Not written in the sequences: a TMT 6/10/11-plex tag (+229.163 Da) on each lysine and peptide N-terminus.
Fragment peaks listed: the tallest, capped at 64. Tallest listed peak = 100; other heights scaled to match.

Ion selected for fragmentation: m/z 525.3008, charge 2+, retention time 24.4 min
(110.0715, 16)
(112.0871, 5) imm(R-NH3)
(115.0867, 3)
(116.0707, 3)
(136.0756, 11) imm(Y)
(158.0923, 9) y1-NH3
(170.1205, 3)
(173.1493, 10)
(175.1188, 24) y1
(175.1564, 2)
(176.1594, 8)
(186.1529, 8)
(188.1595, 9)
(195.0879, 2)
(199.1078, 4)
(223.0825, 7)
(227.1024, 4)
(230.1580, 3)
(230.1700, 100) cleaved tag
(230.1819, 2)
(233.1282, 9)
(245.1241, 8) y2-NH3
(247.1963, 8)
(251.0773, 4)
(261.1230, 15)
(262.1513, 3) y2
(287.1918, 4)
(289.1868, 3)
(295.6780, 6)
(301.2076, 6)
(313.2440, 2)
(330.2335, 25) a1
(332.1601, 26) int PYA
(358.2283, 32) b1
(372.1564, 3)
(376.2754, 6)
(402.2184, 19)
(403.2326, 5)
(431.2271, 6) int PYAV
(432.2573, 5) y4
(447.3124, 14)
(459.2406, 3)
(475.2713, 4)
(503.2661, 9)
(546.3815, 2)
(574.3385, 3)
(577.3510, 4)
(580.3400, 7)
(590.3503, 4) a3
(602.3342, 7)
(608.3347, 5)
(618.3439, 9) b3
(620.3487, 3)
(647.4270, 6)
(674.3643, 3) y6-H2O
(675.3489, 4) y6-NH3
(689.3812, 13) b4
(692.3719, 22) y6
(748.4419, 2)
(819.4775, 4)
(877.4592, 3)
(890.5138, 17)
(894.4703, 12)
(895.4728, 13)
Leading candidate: QPYAVSR
Confidence: 0.98
PTMs: only the fixed ones
Chemical formula: C44[13C]4H77N12[15N]O13
Calculated monoisotopic mass: 1048.5868 Da
Precursor mass error: +0.2 ppm
Bond coverage: 5 of 6
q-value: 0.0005
Precursor neutral mass: 1048.587 Da
Order taken from the database: P2-Y3

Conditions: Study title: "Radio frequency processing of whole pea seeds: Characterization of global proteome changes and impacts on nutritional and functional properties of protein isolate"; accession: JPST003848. The sample material stems from Lathyrus oleraceus subsp. oleraceus. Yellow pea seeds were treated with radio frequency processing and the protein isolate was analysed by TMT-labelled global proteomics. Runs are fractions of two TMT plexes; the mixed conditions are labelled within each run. Recorded for this sample: material: seed protein isolate. The digestion used trypsin. Instrument: Q Exactive, HCD.